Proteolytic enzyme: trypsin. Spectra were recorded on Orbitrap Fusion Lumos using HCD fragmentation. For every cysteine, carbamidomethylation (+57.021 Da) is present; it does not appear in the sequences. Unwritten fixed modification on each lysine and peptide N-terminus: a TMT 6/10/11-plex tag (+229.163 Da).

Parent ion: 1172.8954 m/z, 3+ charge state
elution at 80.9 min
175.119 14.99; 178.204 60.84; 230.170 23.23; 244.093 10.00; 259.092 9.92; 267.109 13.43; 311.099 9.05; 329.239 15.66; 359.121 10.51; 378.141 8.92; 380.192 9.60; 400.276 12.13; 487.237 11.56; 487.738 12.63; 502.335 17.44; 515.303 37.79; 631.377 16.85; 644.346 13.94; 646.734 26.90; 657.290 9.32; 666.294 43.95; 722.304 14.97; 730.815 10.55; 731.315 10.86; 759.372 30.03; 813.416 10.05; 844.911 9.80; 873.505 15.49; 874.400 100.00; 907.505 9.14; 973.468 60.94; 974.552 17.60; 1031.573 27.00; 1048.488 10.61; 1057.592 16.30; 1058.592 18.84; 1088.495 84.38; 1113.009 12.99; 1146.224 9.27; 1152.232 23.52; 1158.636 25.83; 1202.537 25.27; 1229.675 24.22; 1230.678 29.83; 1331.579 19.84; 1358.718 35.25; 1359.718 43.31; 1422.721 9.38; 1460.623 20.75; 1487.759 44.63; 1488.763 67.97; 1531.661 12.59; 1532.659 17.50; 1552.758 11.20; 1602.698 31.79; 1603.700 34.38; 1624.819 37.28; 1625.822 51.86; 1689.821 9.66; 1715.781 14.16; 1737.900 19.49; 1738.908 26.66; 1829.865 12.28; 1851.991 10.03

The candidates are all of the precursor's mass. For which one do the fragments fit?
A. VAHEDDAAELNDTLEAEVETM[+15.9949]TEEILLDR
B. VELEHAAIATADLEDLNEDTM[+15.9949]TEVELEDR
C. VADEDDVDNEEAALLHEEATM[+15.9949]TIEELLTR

C; VADEDDVDNEEAALLHEEATM[+15.9949]TIEELLTR. How many b and y ions does each candidate match? 3 for A, 2 for B and 21 for C.

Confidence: secure, 99%
What each peak is: y1 175.119, tag ion 230.170, b1 329.239, int. DNE 359.121, int. LHE 380.192, b2 400.276, y4 502.335, b3 515.303, y5 631.377, b4 644.346, b5 759.372, y14(2+) 844.911, y7 873.505, b6 874.400, b7 973.468, y8 974.552, y9-CH4SO 1057.592, y9-CH4SO+i 1058.592, b8 1088.495, y10-CH4SO 1158.636, b9 1202.537, y11-CH4SO 1229.675, y11-CH4SO+i 1230.678, b10 1331.579, y12-CH4SO 1358.718, y12-CH4SO+i 1359.718, y12 1422.721, b11 1460.623, y13-CH4SO 1487.759, y13-CH4SO+i 1488.763, b12 1531.661, b12+i 1532.659, b13 1602.698, b13+i 1603.700, y14-CH4SO 1624.819, y14-CH4SO+i 1625.822, b14 1715.781, y15-CH4SO 1737.900, y15-CH4SO+i 1738.908